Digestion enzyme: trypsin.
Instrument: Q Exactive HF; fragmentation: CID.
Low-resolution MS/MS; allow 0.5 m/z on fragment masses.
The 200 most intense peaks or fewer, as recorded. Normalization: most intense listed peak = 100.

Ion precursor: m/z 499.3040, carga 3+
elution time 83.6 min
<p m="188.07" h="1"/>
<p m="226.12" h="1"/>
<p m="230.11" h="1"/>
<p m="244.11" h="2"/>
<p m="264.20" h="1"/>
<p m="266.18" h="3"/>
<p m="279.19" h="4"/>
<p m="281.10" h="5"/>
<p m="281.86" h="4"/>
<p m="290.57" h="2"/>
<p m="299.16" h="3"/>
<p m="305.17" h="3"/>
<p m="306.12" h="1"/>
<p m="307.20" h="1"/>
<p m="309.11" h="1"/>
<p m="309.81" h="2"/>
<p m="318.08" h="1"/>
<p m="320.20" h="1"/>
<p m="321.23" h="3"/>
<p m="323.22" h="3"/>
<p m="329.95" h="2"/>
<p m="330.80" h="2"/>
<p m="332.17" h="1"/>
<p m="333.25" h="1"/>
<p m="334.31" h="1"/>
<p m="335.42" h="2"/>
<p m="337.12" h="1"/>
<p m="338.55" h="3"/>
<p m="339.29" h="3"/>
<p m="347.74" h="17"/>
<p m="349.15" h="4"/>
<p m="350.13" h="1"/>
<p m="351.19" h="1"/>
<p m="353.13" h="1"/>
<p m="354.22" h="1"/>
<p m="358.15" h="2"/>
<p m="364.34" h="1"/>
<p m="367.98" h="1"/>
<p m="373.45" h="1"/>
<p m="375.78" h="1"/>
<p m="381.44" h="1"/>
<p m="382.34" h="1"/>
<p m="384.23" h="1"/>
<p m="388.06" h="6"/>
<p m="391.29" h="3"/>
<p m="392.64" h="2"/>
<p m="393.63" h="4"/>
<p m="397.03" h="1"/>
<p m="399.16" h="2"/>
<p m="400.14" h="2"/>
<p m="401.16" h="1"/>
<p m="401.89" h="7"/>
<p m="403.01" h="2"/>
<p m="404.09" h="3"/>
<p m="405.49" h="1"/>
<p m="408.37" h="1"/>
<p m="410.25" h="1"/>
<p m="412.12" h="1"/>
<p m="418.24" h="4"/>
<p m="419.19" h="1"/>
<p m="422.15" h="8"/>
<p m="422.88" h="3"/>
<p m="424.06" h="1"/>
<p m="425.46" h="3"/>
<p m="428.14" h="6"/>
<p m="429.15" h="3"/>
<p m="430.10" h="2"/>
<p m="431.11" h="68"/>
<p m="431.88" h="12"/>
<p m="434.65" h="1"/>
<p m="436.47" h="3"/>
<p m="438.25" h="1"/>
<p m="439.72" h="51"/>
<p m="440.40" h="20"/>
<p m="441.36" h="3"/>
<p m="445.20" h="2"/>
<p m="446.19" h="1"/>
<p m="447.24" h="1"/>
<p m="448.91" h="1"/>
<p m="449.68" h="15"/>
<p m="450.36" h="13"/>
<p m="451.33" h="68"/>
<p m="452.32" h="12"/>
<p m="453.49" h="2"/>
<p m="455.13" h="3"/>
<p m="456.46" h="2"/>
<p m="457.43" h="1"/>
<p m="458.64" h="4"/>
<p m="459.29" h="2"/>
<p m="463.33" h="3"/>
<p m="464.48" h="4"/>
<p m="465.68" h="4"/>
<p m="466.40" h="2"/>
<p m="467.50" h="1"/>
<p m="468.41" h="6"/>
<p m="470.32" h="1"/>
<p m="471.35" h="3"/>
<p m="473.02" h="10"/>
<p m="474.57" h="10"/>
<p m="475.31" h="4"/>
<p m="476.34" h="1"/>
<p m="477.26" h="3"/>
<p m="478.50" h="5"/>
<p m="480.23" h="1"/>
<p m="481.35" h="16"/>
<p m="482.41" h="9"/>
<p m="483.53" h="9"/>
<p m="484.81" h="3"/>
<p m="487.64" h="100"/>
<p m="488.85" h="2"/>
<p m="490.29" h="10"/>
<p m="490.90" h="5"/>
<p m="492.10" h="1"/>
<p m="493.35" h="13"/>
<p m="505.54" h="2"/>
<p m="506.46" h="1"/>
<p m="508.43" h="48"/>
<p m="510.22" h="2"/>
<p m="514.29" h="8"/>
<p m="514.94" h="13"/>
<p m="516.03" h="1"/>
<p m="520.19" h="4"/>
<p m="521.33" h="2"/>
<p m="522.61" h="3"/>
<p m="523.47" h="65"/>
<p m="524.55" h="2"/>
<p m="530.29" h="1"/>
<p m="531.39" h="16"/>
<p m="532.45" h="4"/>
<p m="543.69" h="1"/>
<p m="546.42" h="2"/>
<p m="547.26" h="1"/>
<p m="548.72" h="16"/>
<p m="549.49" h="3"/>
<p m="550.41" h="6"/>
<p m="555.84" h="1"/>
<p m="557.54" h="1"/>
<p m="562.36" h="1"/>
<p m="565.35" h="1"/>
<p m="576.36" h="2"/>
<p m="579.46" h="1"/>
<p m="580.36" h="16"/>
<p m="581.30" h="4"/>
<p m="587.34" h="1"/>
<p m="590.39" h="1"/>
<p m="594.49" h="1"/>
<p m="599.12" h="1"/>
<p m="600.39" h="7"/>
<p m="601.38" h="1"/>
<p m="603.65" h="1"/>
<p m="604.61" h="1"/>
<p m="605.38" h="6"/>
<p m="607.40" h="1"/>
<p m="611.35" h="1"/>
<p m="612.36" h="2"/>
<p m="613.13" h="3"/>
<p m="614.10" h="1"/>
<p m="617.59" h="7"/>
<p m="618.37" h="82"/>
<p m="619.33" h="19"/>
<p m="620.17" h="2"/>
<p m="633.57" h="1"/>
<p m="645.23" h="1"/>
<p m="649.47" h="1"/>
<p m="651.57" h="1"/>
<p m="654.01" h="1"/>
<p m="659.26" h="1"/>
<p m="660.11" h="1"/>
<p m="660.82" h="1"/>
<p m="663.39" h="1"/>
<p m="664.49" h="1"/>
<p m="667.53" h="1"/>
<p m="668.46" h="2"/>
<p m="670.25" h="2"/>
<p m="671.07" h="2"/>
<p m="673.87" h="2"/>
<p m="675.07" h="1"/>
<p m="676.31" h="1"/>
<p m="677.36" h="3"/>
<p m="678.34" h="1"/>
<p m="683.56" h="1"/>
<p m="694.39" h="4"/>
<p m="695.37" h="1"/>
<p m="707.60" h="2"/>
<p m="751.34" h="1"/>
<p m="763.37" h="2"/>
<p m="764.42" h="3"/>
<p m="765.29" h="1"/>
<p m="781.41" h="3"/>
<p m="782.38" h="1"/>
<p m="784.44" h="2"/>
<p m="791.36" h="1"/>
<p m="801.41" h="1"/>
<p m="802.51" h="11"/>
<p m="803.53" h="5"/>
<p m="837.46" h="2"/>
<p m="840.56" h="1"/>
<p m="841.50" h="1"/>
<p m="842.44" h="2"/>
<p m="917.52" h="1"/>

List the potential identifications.
(+304.21)-LLSPSNEK(+304.21)
ID confidence: near certain

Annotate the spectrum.
451.33 is y1, 580.36 is y2, 694.39 is y3, 347.74 is y3^2+, 781.41 is y4, 439.72 is y5^2+, 418.24 is b1, 531.39 is b2, 618.37 is b3, 802.51 is b5, 523.47 is b7^2+, 600.39 is b3-H2O, 449.68 is b6-H2O^2+, 514.29 is b7-H2O^2+, 493.35 is parent-H2O^3+, 419.19 is b1 iso1, 452.32 is y1 iso1, 532.45 is b2 iso1, 581.30 is y2 iso1, 601.38 is b3-H2O iso1, 619.33 is b3 iso1, 695.37 is y3 iso1, 782.38 is y4 iso1, 803.53 is b5 iso1